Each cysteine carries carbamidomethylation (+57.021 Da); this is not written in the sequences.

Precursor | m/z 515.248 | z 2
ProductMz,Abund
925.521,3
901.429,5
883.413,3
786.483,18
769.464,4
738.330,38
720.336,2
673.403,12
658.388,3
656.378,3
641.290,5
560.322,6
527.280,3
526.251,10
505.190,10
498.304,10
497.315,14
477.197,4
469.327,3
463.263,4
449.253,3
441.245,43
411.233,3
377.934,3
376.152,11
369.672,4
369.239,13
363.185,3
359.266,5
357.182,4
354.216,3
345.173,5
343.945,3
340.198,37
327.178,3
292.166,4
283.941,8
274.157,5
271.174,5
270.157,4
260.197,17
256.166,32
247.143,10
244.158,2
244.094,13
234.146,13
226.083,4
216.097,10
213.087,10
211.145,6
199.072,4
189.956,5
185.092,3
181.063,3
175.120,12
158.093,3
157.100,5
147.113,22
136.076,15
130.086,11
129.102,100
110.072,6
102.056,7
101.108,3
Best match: KYPDYESK
Est. probability: 0.99
Formula: C47H68N10O16 | Calculated mass: 1028.4815 Da | Bonds covered: 5 of 7 | From protein: Hypoxia up-regulated protein 1 (Hyou1, Q63617) | Location: 530-537 | Residues whose order the peaks leave open: K1-Y2, P3-D4
Peak identities:
- y1-H2O, 129.102
- y6, 738.330
- y1, 147.113
- imm(Y), 136.076
- y2, 234.146
- y1-NH3, 130.086
- internal-YPD, 376.152
- y4, 526.251
- internal-PDYE, 505.190
- imm(E), 102.056
- b2-H2O, 274.157
- y3-H2O, 345.173
- b2, 292.166
- y6 2+, 369.672
- y3, 363.185
- a1, 101.108

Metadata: The material is from Rattus norvegicus. Experimental condition: material: primary hippocampal neurons, immunoprecipitate; time: 10 days in vitro. Proteolysis: trypsin. Spectra were acquired on Q Exactive HF-X. The software merged each recognised isotope cluster into one peak at charge 1.